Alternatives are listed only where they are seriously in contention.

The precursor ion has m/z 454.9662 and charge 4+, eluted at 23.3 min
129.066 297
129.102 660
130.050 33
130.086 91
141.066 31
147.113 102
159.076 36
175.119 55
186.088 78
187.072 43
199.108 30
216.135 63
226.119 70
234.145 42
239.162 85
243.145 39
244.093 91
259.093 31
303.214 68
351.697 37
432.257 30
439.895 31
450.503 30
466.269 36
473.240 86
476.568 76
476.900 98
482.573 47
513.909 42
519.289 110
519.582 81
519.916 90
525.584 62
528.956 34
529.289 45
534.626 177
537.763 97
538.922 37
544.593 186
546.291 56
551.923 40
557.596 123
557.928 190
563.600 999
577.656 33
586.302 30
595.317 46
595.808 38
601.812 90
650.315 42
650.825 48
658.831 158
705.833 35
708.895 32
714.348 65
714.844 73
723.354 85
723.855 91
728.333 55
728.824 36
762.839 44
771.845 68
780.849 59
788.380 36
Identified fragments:
- 563.60: y16+++
- 129.10: y1-H2O+
- 129.07: b2+
- 544.59: y15+++
- 658.83: y12++
- 147.11: y1+
- 537.76: y10++
- 130.09: y1-NH3+
- 244.09: EN internal
- 723.86: y13++ iso1
- 601.81: y11++
- 473.24: y9++
- 723.35: y13++
- 186.09: b3+
- 714.84: y13-NH3++
- 714.35: y13-H2O++
- 216.14: y2-H2O+
- 525.58: y14+++
- 546.29: y6+
- 728.33: b14++
- 482.57: y13+++
- 187.07: GE internal
- 650.32: y12-NH3++
- 234.15: y2+
- 243.15: NK internal
- 351.70: y7++
- 159.08: SA internal
- 259.09: EE internal
- 141.07: SA-H2O internal
Candidate: GAGGEENKENERPSAGSK
Estimated confidence: 99%
Not ruled out: n/a
Modified residues: none; Chemical formula: C71H117N25O31; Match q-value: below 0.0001; Protein match: Signal recognition particle subunit SRP68 (SRP68, Q9UHB9); Location: 32-49; Stretches of unproven order: G1-A2, N10-E11, P13-S14, A15-G16

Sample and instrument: Organisms in this study: Homo sapiens and Mus musculus. Proteolytic enzyme: trypsin. The instrument used was Q Exactive.